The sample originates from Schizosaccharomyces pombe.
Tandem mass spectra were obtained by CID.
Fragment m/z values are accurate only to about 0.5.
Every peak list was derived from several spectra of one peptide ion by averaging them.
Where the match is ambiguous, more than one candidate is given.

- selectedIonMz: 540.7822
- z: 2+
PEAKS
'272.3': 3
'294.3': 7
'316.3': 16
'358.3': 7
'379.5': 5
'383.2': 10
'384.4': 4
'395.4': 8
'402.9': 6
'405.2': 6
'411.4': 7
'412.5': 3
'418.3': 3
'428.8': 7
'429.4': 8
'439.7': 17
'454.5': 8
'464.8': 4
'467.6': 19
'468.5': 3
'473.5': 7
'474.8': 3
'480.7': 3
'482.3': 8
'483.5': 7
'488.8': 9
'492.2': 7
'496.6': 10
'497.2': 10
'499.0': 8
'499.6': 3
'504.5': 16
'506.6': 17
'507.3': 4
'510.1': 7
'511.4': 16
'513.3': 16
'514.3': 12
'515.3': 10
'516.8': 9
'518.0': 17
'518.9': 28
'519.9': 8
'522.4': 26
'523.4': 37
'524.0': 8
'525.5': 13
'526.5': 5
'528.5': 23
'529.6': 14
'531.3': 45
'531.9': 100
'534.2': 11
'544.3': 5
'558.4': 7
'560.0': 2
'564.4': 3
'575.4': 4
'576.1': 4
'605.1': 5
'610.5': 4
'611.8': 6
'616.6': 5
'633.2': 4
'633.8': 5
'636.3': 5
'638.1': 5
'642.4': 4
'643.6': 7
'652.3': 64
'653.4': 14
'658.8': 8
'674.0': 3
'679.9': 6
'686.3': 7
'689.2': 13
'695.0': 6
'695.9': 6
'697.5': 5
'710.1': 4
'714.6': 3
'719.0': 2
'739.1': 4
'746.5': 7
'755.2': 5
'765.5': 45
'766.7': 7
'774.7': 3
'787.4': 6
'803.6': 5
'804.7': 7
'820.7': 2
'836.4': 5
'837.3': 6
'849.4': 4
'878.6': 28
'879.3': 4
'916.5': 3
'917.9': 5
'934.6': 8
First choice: SDLLEQTFK - 0.99
Modified residues: none; Cleavages seen: 7 of 8; Protein: Uncharacterized protein C20H4.08 (SPAC20H4.08, Q7LKV1); Species: Schizosaccharomyces pombe
Peak labels: p-H2O++ at 531.9, y5 at 652.3, y6 at 765.5, y4 at 523.4, y7 at 878.6, b3 at 316.3, y5 13C at 653.4, y6++ at 383.2, y3 at 395.4, b8 at 934.6, b4 at 429.4, b5 at 558.4, y2 at 294.3, b4-H2O at 411.4, b7 at 787.4, b8-H2O at 916.5